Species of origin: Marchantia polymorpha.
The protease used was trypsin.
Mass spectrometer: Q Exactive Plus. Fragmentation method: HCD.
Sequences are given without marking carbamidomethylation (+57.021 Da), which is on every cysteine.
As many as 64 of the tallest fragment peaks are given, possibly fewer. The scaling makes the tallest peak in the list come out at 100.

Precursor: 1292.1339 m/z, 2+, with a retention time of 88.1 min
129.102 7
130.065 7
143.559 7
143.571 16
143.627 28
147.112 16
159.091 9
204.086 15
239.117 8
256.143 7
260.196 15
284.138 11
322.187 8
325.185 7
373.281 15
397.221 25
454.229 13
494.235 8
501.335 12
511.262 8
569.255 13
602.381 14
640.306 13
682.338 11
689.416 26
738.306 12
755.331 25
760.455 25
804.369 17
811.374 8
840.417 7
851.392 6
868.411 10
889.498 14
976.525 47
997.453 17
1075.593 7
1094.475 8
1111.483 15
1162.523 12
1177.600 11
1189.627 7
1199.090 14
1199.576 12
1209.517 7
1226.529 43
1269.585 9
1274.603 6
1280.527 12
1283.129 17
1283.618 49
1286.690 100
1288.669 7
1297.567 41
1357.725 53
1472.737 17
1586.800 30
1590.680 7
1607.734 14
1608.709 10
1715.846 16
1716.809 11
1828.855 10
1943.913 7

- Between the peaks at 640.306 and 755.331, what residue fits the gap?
  The peaks are 115.025 apart, matching aspartate (D) with residue mass 115.027.

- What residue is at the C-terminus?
  Lysine, symbol K.

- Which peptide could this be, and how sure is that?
  WPLNEDLENDAPNVSEASTQLIK [0.99]

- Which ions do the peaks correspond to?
  129.102 y1-H2O
147.112 y1
159.091 W immonium
256.143 a2
260.196 y2
284.138 b2
325.185 internal PLN
373.281 y3
397.221 b3
454.229 internal PLNE
494.235 b4-NH3
501.335 y4
511.262 b4
569.255 internal PLNED
602.381 y5
640.306 b5
682.338 internal PLNEDL
689.416 y6
738.306 b6-NH3
755.331 b6
760.455 y7
840.417 a7
851.392 b7-NH3
868.411 b7
889.498 y8
976.525 y9
997.453 b8
1075.593 y10
1094.475 b9-NH3
1189.627 y11
1199.090 y22^2
1209.517 b10-NH3
1226.529 b10
1280.527 b11-NH3
1283.129 p-H2O^2
1283.618 p-NH3^2
1286.690 y12
1297.567 b11
1357.725 y13
1472.737 y14
1586.800 y15
1590.680 b14-NH3
1607.734 b14
1715.846 y16

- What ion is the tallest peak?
  m/z 1286.690 is identified as y12, representing the last 12 residues (PNVSEASTQLIK), charge 1+.